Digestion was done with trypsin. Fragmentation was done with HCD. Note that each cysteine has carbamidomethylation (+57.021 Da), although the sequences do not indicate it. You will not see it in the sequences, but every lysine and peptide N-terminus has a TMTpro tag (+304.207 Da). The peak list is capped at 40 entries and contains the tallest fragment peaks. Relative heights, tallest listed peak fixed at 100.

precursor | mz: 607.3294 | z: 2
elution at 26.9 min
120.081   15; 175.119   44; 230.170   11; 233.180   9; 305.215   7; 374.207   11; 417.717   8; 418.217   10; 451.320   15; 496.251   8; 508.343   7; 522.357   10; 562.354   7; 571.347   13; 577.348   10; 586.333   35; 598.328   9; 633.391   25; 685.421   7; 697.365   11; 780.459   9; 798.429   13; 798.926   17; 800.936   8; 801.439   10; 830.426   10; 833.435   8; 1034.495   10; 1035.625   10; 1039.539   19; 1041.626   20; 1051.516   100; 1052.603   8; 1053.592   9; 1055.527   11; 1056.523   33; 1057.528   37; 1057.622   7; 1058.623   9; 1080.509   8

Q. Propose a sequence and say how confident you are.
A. GSLAFSGDR
P(correct): 98%

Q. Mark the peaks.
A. y1 = 175.119; b4 = 633.391; b8 = 1039.539; imm F = 120.081; b5 = 780.459; p-H2O++ = 598.328; cleaved tag = 305.215; b3 = 562.354

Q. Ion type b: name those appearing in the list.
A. b3, b4, b5 and b8.

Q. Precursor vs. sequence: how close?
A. Computed m/z 607.3284, giving +1.6 ppm error.

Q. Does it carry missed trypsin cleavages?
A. None were missed.

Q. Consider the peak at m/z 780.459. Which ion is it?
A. For m/z 780.459, the assignment is b5: the first 5 residues (GSLAF), charge 1+.